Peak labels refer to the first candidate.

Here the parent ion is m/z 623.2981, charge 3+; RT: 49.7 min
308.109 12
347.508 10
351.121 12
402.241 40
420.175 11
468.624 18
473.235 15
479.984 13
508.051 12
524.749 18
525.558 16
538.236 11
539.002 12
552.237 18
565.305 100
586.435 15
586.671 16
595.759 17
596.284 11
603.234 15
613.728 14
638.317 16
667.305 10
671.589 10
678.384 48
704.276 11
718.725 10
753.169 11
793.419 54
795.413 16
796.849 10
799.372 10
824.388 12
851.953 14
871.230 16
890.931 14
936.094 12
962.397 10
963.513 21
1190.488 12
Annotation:
402.241 y4
538.236 b10++
565.305 y5
595.759 b11++
678.384 y6
793.419 y7
890.931 y16++
962.397 b9
963.513 y9
1190.488 b11
Peptide call: SPESGHFYGLDLYGGLR
Certainty: 0.90
Modified residues: none
Elemental formula: C85H122N22O26
Calculated mass: 1866.8901 Da
Explained intensity: 45%
Cleavages seen: 7 of 16
Residues the ladder does not order: P2-Y8, G14-R17

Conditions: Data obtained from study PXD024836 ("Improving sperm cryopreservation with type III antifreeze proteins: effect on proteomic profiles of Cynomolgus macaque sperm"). Recorded for this sample: organism: Macaca fascicularis; material: sperm. Proteolysis was carried out with trypsin. Mass spectrometer used: timsTOF Pro.